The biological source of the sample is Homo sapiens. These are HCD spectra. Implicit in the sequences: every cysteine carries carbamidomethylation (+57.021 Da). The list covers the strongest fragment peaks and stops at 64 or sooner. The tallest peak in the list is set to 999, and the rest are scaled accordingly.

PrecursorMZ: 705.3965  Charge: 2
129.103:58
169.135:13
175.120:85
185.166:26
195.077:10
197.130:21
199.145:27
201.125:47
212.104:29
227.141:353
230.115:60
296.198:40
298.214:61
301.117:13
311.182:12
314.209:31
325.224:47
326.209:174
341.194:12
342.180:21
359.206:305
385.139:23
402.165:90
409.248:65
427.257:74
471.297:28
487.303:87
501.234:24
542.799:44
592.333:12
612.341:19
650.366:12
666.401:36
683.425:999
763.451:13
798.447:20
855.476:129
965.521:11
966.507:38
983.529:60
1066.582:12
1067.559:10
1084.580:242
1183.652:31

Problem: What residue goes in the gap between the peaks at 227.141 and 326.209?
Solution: Peak-to-peak difference 99.068; matches valine (V), residue mass 99.068.

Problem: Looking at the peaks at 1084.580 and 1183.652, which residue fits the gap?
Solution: The spacing of 99.072 matches valine (V), whose residue mass is 99.068.

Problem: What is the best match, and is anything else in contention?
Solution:
1. (+42.01)-ALVTQGDPVKPSR - near certain

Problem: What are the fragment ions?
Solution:
y6 683.425
b2 227.141
y3 359.206
y10 1084.580
b3 326.209
y8 855.476
internal-TQGD 402.165
y4 487.303
y1 175.120
b4 427.257
b4-H2O 409.248
a3 298.214
y9 983.529
internal-TQ 230.115
internal-PVK 325.224
internal-VT 201.125
y10²⁺ 542.799
internal-LVT-H2O 296.198
y9-NH3 966.507
y6-NH3 666.401
y11 1183.652
internal-LVT 314.209
internal-TQ-H2O 212.104
a2 199.145
internal-PV 197.130
y3-NH3 342.180
y7 798.447
b6 612.341
internal-PV-CO 169.135
internal-QGD 301.117
y11²⁺ 592.333
y3-H2O 341.194
y10-H2O 1066.582
y9-H2O 965.521
y10-NH3 1067.559

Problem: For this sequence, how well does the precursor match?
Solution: Referenced to the computed m/z of 705.3910, the error is +7.8 ppm.

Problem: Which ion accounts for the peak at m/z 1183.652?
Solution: The identity of the m/z 1183.652 peak is y11: the last 11 residues (VTQGDPVKPSR), charge 1+.

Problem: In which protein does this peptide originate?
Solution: Activin receptor type-1-like (ACVRL1, P37023), residues 16 to 28.